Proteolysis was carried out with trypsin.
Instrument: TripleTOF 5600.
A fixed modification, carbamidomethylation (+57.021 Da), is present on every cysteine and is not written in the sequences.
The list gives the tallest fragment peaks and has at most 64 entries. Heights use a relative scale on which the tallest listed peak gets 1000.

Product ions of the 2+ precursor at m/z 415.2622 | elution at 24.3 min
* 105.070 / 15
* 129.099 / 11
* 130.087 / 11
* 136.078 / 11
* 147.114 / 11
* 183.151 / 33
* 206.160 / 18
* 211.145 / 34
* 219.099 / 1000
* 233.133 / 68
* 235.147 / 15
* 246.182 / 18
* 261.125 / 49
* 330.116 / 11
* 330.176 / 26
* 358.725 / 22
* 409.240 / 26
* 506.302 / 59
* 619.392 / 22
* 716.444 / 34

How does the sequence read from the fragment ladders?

Precursor at m/z 415.2622 and 2+, hence neutral mass 828.510 Da.

In the y series, reading runs from the C-terminus and begins at water plus a proton (19.018):
y1 147.114: +128.096 = K
y2 246.182: +99.068 = V
y3 409.240: +163.058 = Y
y4 506.302: +97.062 = P
y5 619.392: +113.090 = L/I
y6 716.444: +97.052 = P
Delta mass, final y ion to intact peptide (MH+): 113.07 = L/I

The matching sequence is LPLPYVK, which has a calculated mass of 828.511 Da. The masses do not tell L from I, so that choice is not read from the ladders.

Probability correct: 0.99
Marked peaks:
mz,ion
506.302,y_4
211.145,b_2
716.444,y_6
183.151,a_2
409.240,y_3
358.725,y_6(2+)
619.392,y_5
246.182,y_2
147.114,y_1
130.087,y_1-NH3
136.078,immonium Y